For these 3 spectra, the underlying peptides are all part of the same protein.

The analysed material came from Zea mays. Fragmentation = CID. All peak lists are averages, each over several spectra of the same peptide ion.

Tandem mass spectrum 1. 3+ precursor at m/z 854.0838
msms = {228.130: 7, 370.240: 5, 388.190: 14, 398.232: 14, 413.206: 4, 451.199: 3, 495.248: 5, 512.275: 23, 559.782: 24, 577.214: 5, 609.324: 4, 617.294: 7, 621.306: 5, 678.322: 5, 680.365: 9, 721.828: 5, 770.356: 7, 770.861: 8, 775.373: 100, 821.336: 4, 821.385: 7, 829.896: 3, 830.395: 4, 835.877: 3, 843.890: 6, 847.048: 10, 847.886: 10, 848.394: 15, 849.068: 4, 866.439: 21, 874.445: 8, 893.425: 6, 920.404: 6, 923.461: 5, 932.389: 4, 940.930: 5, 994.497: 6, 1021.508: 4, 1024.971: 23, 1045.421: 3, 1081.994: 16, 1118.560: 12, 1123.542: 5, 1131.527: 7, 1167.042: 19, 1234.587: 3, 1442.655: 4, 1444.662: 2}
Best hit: VQAVNPAWGAEGFDPFVPGGIASHH (confidence 99%)
Fragment matches:
y8: 775.373
y11^2+: 559.782
y20^2+: 1024.971
b5: 512.275
b8: 866.439
y23^2+: 1167.042
y21^2+: 1081.994
parent-NH3^3+: 848.394
y8^2+: 388.190
b4: 398.232
y11: 1118.560
y17^2+: 847.886
b7: 680.365
y9: 874.445
y22^2+: 1131.527
y12^2+: 617.294
b2: 228.130
b10: 994.497
a4: 370.240
b5-NH3: 495.248
y6: 621.306
b11: 1123.542
y7: 678.322
y18^2+: 940.930
b9: 923.461
QAVN internal: 413.206
b14: 1442.655
b6: 609.324
y10: 1021.508
y4: 451.199

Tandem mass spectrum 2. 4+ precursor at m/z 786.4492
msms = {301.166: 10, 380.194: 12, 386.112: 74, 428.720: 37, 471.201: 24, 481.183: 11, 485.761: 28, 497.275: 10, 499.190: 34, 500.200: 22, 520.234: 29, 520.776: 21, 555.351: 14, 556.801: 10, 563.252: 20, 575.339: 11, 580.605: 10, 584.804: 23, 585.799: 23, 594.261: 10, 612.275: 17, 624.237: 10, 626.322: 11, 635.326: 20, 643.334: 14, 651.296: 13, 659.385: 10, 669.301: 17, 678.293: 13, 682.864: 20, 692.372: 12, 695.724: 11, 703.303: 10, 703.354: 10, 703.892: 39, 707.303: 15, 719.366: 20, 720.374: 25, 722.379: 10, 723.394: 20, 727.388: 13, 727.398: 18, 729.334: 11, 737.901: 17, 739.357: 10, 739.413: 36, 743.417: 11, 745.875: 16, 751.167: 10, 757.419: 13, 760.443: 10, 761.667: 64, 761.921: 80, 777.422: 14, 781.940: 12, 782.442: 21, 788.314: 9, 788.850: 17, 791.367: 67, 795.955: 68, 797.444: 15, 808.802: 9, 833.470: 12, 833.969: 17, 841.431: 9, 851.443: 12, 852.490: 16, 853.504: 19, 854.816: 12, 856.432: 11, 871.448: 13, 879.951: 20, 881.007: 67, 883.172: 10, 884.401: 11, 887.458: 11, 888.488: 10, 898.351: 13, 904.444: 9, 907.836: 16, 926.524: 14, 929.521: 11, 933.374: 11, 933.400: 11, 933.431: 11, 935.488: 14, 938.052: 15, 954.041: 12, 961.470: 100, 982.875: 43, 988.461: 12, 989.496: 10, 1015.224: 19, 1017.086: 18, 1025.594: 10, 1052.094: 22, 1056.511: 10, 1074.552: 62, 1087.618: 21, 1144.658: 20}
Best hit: VPGGIASHHIAAGTLGILAGLFHLSVRPPQR (confidence 99%)
Fragment matches:
y30^4+ M+1: 761.921
y14^2+: 795.955
y16^2+: 881.007
y30^4+: 761.667
y29^3+: 982.875
y12^2+: 703.892
b9^2+: 428.720
y13^2+: 739.413
b16^2+: 720.374
b13^2+: 584.804
y20^2+: 1052.094
y21^2+: 1087.618
b11^2+: 520.776
b15-H2O^2+: 682.864
b8: 719.366
b14^2+: 635.326
y30^3+: 1015.224
b18^2+ M+1: 833.969
y15^2+: 852.490
b18^2+: 833.470
parent-H2O^4+: 781.940
b21^2+: 954.041
b14-H2O^2+: 626.322
b9: 856.432
y4: 497.275
b20-H2O^2+: 888.488
y23^3+: 808.802

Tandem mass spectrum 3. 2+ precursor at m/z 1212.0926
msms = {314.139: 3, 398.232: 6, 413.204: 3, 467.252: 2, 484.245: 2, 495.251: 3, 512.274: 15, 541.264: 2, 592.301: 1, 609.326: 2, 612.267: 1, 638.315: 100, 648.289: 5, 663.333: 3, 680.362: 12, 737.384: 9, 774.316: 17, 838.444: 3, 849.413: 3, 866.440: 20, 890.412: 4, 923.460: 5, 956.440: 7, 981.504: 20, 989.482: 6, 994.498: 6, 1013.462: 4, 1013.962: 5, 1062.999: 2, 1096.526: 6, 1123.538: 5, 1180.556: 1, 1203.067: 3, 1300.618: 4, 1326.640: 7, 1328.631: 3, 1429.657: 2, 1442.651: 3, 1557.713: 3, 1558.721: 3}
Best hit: VQAVNPAWGAEGFDPFVPGGIASH (confidence 99%)
Fragment matches:
y7: 638.315
b8: 866.440
y10: 981.504
b5: 512.274
b7: 680.362
y8: 737.384
y19^2+: 956.440
y11: 1096.526
b4: 398.232
b10: 994.498
y20^2+ M+1: 1013.962
b11: 1123.538
b9: 923.460
y20^2+: 1013.462
y13: 1300.618
b14: 1442.651
a8: 838.444
y3: 314.139
b8-NH3: 849.413
b7-NH3: 663.333
y16 M+1: 1558.721
parent-H2O^2+: 1203.067
y16: 1557.713
b5-NH3: 495.251
QAVN internal: 413.204
b6: 609.326
y14: 1429.657
y6: 541.264
y5: 484.245
y21^2+: 1062.999
PAWGAE internal: 612.267
b12: 1180.556
b6-NH3: 592.301

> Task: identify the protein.
Photosystem II CP47 reaction center protein (psbB, P05641).

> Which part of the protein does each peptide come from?
VQAVNPAWGAEGFDPFVPGGIASH (178-201), VQAVNPAWGAEGFDPFVPGGIASHH (178-202), VPGGIASHHIAAGTLGILAGLFHLSVRPPQR (194-224).

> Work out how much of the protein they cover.
Covered residues: 47/508 (9%).